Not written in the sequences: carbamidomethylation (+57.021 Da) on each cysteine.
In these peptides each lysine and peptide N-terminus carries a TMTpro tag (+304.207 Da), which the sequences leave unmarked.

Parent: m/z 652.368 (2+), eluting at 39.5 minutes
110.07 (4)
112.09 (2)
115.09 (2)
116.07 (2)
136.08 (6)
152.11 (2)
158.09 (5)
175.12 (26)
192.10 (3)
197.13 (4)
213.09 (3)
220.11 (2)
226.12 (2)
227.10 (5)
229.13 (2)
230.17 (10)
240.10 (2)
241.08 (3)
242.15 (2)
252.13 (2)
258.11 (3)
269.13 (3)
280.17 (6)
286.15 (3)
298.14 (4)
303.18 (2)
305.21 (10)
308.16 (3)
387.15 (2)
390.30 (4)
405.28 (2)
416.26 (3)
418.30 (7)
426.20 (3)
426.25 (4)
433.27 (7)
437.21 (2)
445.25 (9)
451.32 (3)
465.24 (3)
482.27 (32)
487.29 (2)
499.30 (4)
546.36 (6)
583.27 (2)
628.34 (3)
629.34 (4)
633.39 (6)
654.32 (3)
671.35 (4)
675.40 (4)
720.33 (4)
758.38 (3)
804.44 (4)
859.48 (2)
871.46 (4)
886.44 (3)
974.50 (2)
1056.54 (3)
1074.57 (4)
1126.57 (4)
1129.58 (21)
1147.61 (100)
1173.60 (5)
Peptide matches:
  QLSPEAQAR (prob. 0.98)
Monoisotopic mass: 1302.7217 Da
Explained intensity: 23%
Backbone bonds with an ion: 5 of 8
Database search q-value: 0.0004
Protein: PHD finger protein 14 (Phf14, Q9D4H9)
Protein positions: 521-529
Taxon: Mus musculus
Fragment annotation:
112.09  imm R-17
158.09  y1-17
175.12  y1
229.13  y2-17
305.21  tag ion
405.28  a1
433.27  b1
445.25  y4
546.36  b2
633.39  b3
654.32  y6-17
671.35  y6
758.38  y7
859.48  b5
871.46  y8

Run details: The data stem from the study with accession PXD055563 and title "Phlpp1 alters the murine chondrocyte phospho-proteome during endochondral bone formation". Sample species: Mus musculus. The sample: material: chondrocytes; extract: total protein (unenriched); fraction: 08. The enzyme used for digestion was trypsin. Measured on Orbitrap Fusion Lumos.